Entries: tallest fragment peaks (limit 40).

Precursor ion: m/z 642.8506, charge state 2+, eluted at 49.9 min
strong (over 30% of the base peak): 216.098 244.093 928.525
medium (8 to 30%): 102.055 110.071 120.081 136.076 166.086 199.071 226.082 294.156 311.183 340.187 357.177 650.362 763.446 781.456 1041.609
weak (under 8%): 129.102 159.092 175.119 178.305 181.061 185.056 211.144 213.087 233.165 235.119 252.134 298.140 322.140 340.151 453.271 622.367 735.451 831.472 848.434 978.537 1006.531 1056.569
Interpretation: NELPGRPLELF - confident
Matched intensity: 69%
Cleavages seen: 5 of 10
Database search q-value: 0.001
Source protein: small monomeric GTPase (O3P69_004901, A0AAW0UFJ5)
Location: 161-171
Stretches of unproven order: N1-E2, G5-E9
Matched peaks:
| m/z | ion |
|---|---|
| 166.086 | y1 |
| 831.472 | y7 |
| 928.525 | y8 |
| 1041.609 | y9 |
| 244.093 | b2 |
| 357.177 | b3 |
| 1006.531 | b9 |
| 226.082 | b2-H2O |
| 340.151 | b3-NH3 |
| 216.098 | a2 |
| 978.537 | a9 |
| 211.144 | internal LP |
| 311.183 | internal PGR |
| 340.187 | internal ELP |
| 453.271 | internal PLEL |
| 650.362 | internal PGRPLE |
| 102.055 | imm E |
| 120.081 | imm F |

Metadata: The sample analysed here came from Scylla paramamosain. Digestion: trypsin. Fragmentation by HCD; spectra measured on Orbitrap Fusion Lumos.